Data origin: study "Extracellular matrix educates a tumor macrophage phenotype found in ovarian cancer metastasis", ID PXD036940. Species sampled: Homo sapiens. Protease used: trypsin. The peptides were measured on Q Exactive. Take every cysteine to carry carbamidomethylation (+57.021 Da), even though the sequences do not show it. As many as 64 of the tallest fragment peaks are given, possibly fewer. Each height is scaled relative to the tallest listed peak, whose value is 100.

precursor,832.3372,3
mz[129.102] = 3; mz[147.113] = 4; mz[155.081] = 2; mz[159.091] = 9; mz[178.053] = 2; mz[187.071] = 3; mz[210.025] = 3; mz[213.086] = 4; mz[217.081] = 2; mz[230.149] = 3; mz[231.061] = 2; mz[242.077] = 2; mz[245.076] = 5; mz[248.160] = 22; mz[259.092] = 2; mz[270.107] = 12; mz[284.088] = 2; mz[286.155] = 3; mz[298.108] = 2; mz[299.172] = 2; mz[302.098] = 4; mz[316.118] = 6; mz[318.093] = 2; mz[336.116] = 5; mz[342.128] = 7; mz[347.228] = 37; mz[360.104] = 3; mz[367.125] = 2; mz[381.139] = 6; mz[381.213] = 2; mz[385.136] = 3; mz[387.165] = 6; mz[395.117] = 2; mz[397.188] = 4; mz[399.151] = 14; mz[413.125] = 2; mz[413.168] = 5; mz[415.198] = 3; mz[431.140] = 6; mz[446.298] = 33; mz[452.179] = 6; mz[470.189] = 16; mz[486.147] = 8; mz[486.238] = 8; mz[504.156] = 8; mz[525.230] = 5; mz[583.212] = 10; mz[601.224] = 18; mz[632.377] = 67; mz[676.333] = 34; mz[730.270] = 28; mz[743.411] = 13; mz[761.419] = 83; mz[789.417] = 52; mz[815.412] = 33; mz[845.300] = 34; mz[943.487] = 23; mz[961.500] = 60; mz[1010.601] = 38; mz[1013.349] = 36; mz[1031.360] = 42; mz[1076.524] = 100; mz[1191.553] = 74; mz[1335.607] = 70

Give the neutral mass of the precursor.
2493.990 Da. Working: subtract the proton mass 1.00728 from the m/z, then multiply by 3.

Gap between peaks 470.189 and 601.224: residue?
The gap is 131.035, which matches methionine (M), residue mass 131.040.

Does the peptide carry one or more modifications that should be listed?
None to report.

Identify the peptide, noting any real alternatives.
GPDEAMEDGEEGSDDEAEWVVTK
Match confidence: 0.99

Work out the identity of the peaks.
129.102: y1-18; 147.113: y1; 155.081: b2; 159.091: Imm-W; 187.071: int(GE); 213.086: int(PD); 217.081: int(DE-28); 230.149: y2-18; 231.061: int(DD); 245.076: int(DE); 248.160: y2; 259.092: int(EE); 270.107: b3; 284.088: int(EDG-18); 286.155: int(WV); 298.108: int(DEA-18); 302.098: int(EDG); 316.118: int(DEA); 318.093: int(SDD); 342.128: int(PDE); 347.228: y3; 360.104: int(DDE); 381.139: b4-18; 381.213: y6^2; 387.165: int(AEW); 397.188: int(EWV-18); 399.151: b4; 413.168: int(PDEA); 415.198: int(EWV); 431.140: int(EDGE); 446.298: y4; 452.179: b5-18; 470.189: b5; 486.238: int(AEWV); 583.212: b6-18; 601.224: b6; 632.377: y5; 730.270: b7; 743.411: y6-18; 761.419: y6; 845.300: b8; 943.487: y8-18; 961.500: y8; 1013.349: b10-18; 1031.360: b10; 1076.524: y9; 1191.553: y10; 1335.607: y12

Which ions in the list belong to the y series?
y1, y2, y3, y4, y5, y6, y8, y9, y10 and y12.